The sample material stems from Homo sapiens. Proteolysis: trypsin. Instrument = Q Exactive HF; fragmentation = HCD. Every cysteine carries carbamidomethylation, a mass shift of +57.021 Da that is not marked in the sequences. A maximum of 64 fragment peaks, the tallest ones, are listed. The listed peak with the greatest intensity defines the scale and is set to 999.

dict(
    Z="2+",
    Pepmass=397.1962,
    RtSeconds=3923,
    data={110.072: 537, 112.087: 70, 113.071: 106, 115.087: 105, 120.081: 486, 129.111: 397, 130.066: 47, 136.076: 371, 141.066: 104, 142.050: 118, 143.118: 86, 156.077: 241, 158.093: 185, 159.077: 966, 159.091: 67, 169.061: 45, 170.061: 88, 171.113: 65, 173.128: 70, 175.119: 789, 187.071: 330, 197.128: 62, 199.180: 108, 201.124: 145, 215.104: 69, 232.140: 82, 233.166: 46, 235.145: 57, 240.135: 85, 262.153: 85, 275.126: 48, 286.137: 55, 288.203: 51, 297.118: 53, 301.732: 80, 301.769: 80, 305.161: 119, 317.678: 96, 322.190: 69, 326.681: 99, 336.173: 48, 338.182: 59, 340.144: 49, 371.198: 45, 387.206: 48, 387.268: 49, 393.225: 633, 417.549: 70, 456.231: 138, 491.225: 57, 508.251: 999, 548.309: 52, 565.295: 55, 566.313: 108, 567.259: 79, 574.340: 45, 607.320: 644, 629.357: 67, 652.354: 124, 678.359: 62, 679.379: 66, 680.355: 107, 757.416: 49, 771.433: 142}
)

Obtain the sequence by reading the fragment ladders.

Since the precursor at m/z 397.1962 has charge 2+, its neutral mass is 792.378 Da.

Stepping through the y ions from the C-terminus, beginning from water plus a proton (19.018):
y1 175.119: +156.101 = R
y2 322.190: +147.071 = F
y3 393.225: +71.035 = A
y4 508.251: +115.026 = D
y5 607.320: +99.069 = V
What is left from the last y ion to MH+: 186.07 = a gap that could be W, or A + D, or E + G

b-ion series, N-terminus onward, starting at 1.007 (a proton):
b? 187.071: +186.064 = a gap that could be W, or A + D, or E + G
b? 286.137: +99.066 = V

The steps fix [gap 186.064]VDAFR, where a mass stands for residues that they leave open.

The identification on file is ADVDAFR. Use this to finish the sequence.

The gap of 186.064 is AD, calculated 186.064.
Peptide mass: 792.377 Da (calculated).

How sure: 98%
Fragment matches:
| m/z | ion |
|---|---|
| 112.087 | R-NH3 immonium |
| 120.081 | F immonium |
| 158.093 | y1-NH3 |
| 159.077 | a2 |
| 169.061 | b2-H2O |
| 175.119 | y1 |
| 187.071 | b2 |
| 215.104 | internal DV |
| 286.137 | b3 |
| 305.161 | y2-NH3 |
| 322.190 | y2 |
| 393.225 | y3 |
| 491.225 | y4-NH3 |
| 508.251 | y4 |
| 607.320 | y5 |